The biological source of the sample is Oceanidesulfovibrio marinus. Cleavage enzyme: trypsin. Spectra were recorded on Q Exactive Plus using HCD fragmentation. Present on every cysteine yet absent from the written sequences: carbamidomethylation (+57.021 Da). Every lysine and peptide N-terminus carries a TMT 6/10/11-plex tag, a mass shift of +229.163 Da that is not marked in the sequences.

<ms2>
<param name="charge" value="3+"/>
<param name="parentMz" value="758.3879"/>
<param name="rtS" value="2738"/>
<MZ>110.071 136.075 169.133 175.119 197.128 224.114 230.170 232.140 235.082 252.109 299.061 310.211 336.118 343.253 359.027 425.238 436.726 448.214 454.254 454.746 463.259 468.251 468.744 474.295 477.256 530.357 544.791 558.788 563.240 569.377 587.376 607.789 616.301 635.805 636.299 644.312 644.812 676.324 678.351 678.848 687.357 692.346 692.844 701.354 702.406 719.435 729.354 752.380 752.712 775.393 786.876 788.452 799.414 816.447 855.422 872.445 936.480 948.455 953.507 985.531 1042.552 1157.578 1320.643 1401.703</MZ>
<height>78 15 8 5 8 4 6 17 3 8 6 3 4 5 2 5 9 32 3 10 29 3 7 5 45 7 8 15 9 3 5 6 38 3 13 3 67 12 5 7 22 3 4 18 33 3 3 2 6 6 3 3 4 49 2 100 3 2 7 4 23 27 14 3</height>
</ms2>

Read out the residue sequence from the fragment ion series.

Charge 3+ and m/z 758.3879 put the neutral mass of the precursor at 2272.142 Da.

The y ions, taken from the C-terminus, build up from water plus a proton (19.018):
y1 175.119: +156.101 = R
y2 232.140: +57.021 = G
y4 448.214: +216.074 = a gap that may be D + T, or E + S (this step gives no order)
y5 563.240: +115.026 = D
y6 676.324: +113.084 = L/I
y7 775.393: +99.069 = V
y8 872.445: +97.052 = P
y9 985.531: +113.086 = L/I
y10 1042.552: +57.021 = G
y11 1157.578: +115.026 = possibly D
y12 1320.643: +163.065 = Y
Last y ion to MH+: 952.51 = an unread stretch

b series, N-terminal end first, starting from the mass of a proton (1.007):
b1 343.253: +342.246 = L/I with the terminal +229.16
b2 474.295: +131.042 = M
b3 587.376: +113.081 = L/I
b4 702.406: +115.030 = D
b5 816.447: +114.041 = N
b6 953.507: +137.060 = H
b(n) 1401.703: +448.196 = an unread stretch

Sequence with mass gaps: LMLDNHY(115.026 Da)GLPVLD(216.074 Da)GR. Each L may be isoleucine.

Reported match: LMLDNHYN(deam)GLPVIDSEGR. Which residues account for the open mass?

The gap of 115.026 is N(deam), calculated 115.027.
The gap of 216.074 is SE, calculated 216.075.
The whole peptide comes to 2272.136 Da, against 2272.142 measured.

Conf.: high
Fragment assignments: 110.071 immonium H; 136.075 immonium Y; 169.133 int(PV-CO); 175.119 y1; 197.128 int(PV); 224.114 int(NH-CO); 230.170 cleaved tag; 232.140 y2; 252.109 int(NH); 310.211 int(LPV); 336.118 int(YN(deam)G); 343.253 b1; 425.238 int(PVID); 436.726 y8 2+; 448.214 y4; 468.251 b6-H2O 2+; 468.744 b6-NH3 2+; 474.295 b2; 477.256 b6 2+; 558.788 b7 2+; 563.240 y5; 587.376 b3; 607.789 b8-NH3 2+; 616.301 b8 2+; 635.805 b9-H2O 2+; 636.299 b9-NH3 2+; 644.812 b9 2+; 676.324 y6; 692.346 b10-H2O 2+; 692.844 b10-NH3 2+; 701.354 b10 2+; 702.406 b4; 729.354 y13 2+; 752.380 p-H2O 3+; 752.712 p-NH3 3+; 775.393 y7; 788.452 a5; 799.414 b12 2+; 816.447 b5; 855.422 y8-NH3; 872.445 y8; 936.480 b6-NH3; 953.507 b6; 985.531 y9; 1042.552 y10; 1157.578 y11; 1320.643 y12; 1401.703 b10